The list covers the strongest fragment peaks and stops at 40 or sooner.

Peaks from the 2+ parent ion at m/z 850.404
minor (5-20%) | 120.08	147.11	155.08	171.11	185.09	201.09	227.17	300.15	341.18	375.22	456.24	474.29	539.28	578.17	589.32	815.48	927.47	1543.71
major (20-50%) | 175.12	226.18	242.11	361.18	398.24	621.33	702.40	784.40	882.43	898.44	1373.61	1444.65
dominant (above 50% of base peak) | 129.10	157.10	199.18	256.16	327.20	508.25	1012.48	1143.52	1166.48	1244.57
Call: [+43.0058]-IVAETMNNYLFGER
Conf.: almost certain, 99%
Modified residues: carbamylation on the N-terminus | Elemental formula: C74H114N20O24S | Protein match: MKI67 FHA domain-interacting nucleolar phosphoprotein (NIFK, Q9BYG3) | Residues: 101-114
Peak assignments:
120.08 immonium F
129.10 a1
157.10 b1
171.11 int VA
175.12 y1
201.09 int AE
256.16 b2
300.15 int VAE
327.20 b3
361.18 y3
456.24 b4
508.25 y4
539.28 b5-18
621.33 y5
784.40 y6
898.44 y7
1012.48 y8
1143.52 y9
1244.57 y10
1373.61 y11
1444.65 y12
1543.71 y13

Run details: The analysed material came from Homo sapiens. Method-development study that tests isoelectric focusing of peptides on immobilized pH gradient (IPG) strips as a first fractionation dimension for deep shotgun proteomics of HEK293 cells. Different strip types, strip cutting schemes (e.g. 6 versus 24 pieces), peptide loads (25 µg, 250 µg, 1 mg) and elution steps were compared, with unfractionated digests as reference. Conditions of this sample: run type: fraction series; strain: HEK293; material: cells; dose: 1 mg peptide; fraction: 01. Enzyme used for proteolysis: trypsin. Fragmentation | HCD.